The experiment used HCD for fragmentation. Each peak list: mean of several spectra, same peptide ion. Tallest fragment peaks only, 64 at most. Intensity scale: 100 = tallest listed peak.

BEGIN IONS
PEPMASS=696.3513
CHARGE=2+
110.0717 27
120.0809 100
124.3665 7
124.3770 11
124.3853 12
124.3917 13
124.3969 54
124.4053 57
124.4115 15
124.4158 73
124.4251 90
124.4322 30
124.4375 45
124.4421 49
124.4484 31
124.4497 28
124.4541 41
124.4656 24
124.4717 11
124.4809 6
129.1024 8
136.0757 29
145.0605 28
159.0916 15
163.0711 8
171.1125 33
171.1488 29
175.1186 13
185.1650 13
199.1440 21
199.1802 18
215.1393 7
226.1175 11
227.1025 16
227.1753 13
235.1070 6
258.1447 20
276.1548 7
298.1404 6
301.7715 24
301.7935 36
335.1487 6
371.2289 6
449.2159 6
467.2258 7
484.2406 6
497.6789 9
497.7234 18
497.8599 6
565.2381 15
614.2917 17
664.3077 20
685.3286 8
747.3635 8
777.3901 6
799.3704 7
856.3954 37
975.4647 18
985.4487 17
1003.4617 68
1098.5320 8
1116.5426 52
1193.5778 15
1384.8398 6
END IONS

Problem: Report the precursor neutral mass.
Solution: Computed: 1390.688 Da. Method: (m/z − 1.00728) × 2.

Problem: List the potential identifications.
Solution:
- ELSHFANGFLIGS [high]

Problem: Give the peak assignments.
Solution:
120.0809  F immonium
1003.4617  b9
1116.5426  b10
856.3954  b8
145.0605  y2-H2O
110.0717  H immonium
258.1447  y3-H2O
975.4647  a9
985.4487  b9-H2O
614.2917  b5
685.3286  b6
163.0711  y2
1098.5320  b10-H2O
276.1548  y3
215.1393  a2
467.2258  b4
799.3704  b7
371.2289  y4-H2O
449.2159  b4-H2O

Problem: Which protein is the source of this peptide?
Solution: Tryptophan biosynthesis protein TrpCF (trpC, P00909), residues 226 to 238.

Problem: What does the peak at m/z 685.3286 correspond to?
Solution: That's b6 at m/z 685.3286, in other words the first 6 residues (ELSHFA), charge 1+.

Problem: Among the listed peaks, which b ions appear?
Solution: b4, b5, b6, b7, b8, b9 and b10.

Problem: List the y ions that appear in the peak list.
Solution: y2 and y3.